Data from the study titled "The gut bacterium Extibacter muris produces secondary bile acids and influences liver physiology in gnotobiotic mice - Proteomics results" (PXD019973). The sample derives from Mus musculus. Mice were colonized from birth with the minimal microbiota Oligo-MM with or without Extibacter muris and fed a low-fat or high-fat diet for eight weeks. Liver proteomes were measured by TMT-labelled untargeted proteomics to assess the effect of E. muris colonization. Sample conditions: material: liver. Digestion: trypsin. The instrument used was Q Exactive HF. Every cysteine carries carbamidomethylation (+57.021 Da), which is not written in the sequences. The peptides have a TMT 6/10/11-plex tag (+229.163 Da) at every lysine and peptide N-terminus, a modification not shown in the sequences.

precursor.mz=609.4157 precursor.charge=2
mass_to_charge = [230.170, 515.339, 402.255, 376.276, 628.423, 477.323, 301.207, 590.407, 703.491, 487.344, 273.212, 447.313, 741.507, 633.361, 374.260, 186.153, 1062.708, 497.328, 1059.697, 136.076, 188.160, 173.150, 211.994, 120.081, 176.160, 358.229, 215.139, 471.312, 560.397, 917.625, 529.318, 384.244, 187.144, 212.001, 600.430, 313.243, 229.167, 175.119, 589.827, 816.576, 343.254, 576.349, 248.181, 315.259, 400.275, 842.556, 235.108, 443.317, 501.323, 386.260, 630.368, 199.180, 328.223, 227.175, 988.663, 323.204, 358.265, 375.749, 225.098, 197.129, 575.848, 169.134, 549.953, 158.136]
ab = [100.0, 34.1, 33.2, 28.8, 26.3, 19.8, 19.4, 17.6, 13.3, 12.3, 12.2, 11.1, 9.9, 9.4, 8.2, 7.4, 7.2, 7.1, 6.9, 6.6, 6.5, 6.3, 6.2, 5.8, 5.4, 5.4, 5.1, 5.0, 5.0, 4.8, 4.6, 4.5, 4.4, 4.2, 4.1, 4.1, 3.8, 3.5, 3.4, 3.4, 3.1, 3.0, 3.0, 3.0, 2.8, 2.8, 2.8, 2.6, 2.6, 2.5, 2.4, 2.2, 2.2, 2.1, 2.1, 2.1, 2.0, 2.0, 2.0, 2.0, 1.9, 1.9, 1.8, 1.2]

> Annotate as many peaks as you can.
y1 +K: 376.276
y2 +T: 477.323
y3 +L: 590.407
y4 +I: 703.491
y5 +I: 816.576
y6 +T: 917.625
b1 +A: 301.207
b2 +T: 402.255
b3 +I: 515.339
b4 +I: 628.423
b5 +L: 741.507
b6 +T: 842.556
y1-H2O: 358.265
y5-NH3 2+: 400.275
b2-H2O: 384.244
b3-H2O: 497.328
a1: 273.212
a2: 374.260
a3: 487.344
a4: 600.430
int(TI-CO): 187.144
int(TI-H2O): 197.129
int(II-CO): 199.180
int(TI): 215.139
int(II): 227.175
int(TII): 328.223
whole tag: 230.170

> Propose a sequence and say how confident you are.
ATIILTK
Chance of being right: 0.99
Other candidates: none

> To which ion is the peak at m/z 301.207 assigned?
The identity of the m/z 301.207 peak is b1: the first residue (A), charge 1+.

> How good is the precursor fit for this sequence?
That is an error of +0.7 ppm, since the calculated m/z is 609.4153.

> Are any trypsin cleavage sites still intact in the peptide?
Missed cleavages: none.